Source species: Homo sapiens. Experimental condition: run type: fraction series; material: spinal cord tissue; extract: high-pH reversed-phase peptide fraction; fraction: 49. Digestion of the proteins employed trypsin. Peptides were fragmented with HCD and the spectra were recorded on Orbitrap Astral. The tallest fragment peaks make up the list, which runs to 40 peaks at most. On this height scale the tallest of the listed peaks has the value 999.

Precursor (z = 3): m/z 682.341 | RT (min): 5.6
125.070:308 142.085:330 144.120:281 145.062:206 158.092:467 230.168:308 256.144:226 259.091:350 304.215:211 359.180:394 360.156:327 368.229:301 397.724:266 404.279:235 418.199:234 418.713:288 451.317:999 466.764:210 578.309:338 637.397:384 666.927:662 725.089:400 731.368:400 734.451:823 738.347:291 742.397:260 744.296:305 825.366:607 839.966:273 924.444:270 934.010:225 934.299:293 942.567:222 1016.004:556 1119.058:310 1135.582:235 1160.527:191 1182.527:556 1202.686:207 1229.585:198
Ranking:
- (tmtpro)-SADC(cam)SVEEEPWK(tmtpro) (prob. 0.99)
Mods: a TMTpro tag on the N-terminus, carbamidomethylation on C4 and a TMTpro tag on K12 | Cleavages seen: 8 of 11 | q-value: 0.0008 | From protein: Excitatory amino acid transporter 2 (SLC1A2, P43004) | Organism: Homo sapiens | Measured neutral mass: 2044.001 Da | Order not fixed by the main ion series: S1-D3
Annotated peaks: y1 = 451.317; b3 = 578.309; y2 = 637.397; y3 = 734.451; b4 = 738.347; b5 = 825.366; b6 = 924.444; b8 = 1182.527